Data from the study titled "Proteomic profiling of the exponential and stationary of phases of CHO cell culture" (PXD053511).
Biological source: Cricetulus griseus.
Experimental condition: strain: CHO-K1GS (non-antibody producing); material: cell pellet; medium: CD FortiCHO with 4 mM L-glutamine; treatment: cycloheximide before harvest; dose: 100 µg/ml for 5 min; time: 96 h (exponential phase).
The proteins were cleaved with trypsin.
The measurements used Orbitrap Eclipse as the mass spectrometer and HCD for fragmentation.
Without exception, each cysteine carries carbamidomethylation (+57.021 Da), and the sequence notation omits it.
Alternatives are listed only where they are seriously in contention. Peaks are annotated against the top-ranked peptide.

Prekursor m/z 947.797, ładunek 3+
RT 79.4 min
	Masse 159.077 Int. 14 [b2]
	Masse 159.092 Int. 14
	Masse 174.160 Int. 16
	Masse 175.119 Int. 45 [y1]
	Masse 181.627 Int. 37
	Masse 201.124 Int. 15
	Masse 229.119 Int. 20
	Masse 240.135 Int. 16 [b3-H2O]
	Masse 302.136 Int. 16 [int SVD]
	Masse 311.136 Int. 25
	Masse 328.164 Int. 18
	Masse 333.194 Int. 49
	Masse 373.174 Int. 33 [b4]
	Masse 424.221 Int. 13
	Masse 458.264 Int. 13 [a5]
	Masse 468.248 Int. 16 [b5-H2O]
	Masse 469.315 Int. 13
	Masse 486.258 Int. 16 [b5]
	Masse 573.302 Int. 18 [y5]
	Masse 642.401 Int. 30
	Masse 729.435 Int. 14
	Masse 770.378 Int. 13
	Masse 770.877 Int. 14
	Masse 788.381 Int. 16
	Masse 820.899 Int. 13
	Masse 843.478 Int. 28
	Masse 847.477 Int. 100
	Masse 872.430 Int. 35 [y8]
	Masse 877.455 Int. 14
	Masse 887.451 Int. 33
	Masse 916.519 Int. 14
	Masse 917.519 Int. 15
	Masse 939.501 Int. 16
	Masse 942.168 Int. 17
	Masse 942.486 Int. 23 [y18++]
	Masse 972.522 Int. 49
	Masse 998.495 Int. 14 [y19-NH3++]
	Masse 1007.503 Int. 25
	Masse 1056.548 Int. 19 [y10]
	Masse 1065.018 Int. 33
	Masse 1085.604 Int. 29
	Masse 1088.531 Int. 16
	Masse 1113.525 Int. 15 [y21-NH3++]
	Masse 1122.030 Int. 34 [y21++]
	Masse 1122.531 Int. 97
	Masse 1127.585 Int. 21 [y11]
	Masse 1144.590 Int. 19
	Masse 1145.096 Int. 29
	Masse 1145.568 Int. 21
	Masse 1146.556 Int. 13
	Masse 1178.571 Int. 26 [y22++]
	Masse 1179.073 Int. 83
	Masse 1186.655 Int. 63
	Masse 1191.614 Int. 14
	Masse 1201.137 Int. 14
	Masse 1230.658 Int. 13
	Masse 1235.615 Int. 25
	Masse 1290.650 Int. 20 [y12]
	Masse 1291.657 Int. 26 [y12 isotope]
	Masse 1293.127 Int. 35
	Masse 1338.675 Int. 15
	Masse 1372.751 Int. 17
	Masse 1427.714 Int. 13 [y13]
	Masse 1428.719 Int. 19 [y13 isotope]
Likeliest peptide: ASVDLLDDEGNTALHYAALGNQPEATR
ID confidence: 0.90
Mods: none | Formula: C120H189N35O45 | Explained intensity: 28% | Bond coverage: 12 of 26